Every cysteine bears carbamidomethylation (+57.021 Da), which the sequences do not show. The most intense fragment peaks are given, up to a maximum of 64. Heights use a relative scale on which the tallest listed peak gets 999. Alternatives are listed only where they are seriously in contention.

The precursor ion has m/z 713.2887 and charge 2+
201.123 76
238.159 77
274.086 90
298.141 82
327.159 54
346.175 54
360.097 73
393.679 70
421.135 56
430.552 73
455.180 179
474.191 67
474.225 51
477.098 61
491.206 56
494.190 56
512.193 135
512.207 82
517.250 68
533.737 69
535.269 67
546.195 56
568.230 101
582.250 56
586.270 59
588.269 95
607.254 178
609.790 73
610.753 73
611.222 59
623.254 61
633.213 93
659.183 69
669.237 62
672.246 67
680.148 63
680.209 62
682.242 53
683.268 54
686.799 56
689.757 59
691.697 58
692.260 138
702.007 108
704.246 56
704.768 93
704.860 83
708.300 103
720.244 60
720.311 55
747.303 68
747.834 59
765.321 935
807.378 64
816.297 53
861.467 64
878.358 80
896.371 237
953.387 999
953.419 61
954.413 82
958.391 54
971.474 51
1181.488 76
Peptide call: EDDLGMGTDEESK (confidence 0.99)
Calculated monoisotopic mass: 1424.5613 Da | Precursor error: +1.1 ppm | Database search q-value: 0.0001 | Observed mass: 1424.563 Da | Order not fixed by the main ion series: E1-D2, D9-K13
Explained peaks: b3 360.097; b4-H2O 455.180; b5-H2O 512.193; y10 2+ 533.737; y11-H2O 2+ 582.250; y5 607.254; precursor-NH3 2+ 704.768; y6 708.300; y7-H2O 747.303; y7 765.321; y8-H2O 878.358; y8 896.371; y9 953.387; y11 1181.488

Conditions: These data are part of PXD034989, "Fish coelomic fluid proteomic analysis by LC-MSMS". Proteolytic enzyme: trypsin. The data come from timsTOF Pro.